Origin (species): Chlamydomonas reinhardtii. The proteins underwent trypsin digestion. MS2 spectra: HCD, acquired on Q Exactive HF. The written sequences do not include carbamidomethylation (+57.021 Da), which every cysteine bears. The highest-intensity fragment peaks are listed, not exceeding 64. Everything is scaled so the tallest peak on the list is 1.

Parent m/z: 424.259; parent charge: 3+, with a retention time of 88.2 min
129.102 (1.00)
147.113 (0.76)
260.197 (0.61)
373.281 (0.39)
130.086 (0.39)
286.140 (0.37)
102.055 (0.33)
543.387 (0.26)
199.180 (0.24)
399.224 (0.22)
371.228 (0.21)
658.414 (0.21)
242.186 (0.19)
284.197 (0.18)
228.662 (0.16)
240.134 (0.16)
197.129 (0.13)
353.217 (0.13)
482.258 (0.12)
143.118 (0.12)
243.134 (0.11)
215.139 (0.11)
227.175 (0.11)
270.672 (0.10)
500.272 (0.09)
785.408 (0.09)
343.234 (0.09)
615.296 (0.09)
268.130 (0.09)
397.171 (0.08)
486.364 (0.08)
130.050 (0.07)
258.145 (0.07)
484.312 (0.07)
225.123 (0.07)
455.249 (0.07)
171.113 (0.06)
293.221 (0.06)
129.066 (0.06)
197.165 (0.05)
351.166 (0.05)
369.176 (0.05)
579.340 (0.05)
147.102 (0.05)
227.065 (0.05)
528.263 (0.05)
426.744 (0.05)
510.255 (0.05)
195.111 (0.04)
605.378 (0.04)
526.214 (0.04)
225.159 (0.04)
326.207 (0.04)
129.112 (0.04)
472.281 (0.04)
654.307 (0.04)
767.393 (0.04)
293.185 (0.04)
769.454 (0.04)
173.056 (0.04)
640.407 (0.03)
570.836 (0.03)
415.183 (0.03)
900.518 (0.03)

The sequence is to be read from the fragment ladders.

Converting the precursor at m/z 424.259 (3+) to neutral mass gives 1269.755 Da.

y series, read from the C-terminus, starting from water plus a proton (19.018):
y1 147.113: +128.095 = K
y2 260.197: +113.084 = L/I
y3 373.281: +113.084 = L/I
y4 486.364: +113.083 = L/I
y5 543.387: +57.023 = G
y6 658.414: +115.027 = D
Difference between MH+ and the last y ion: 612.35 = a stretch that the mass alone does not identify

b ions, from the N-terminus, starting at a proton (1.007):
b2 242.186: +241.179 = a gap consistent with K + L/I
b3 371.228: +129.042 = E
b4 484.312: +113.084 = L/I
b(n) 785.408: +301.096 = a gap consistent with D + W

Joining the ladders at b 484.312 and y 658.414: 129.04 = E

From these steps alone: [gap 241.179]ELEDGLLLK. Leu and Ile weigh the same, so both are written L.

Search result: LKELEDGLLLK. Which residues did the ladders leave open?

241.179 = LK (calculated 241.179)
Whole peptide: calculated 1269.754 Da, measured 1269.755.

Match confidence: 99%
Peak identities: 129.102 [y1-H2O]; 147.113 [y1]; 260.197 [y2]; 373.281 [y3]; 130.086 [y1-NH3]; 286.140 [internal DGL]; 102.055 [Imm-E]; 543.387 [y5]; 199.180 [internal LL-CO]; 399.224 [internal DGLL]; 371.228 [b3]; 658.414 [y6]; 242.186 [b2]; 284.197 [internal GLL]; 240.134 [internal KE-H2O]; 353.217 [b3-H2O]; 143.118 [internal GL-CO]; 243.134 [internal EL]; 215.139 [internal EL-CO]; 227.175 [internal LL]; 500.272 [internal KELE]; 785.408 [b7]; 343.234 [a3]; 486.364 [y4]; 258.145 [internal KE]; 484.312 [b4]; 225.123 [internal EL-H2O]; 171.113 [internal GL]; 579.340 [y10^2]; 225.159 [b2-NH3]; 767.393 [b7-H2O]; 173.056 [internal DG]; 640.407 [y6-H2O]; 415.183 [internal LEDG]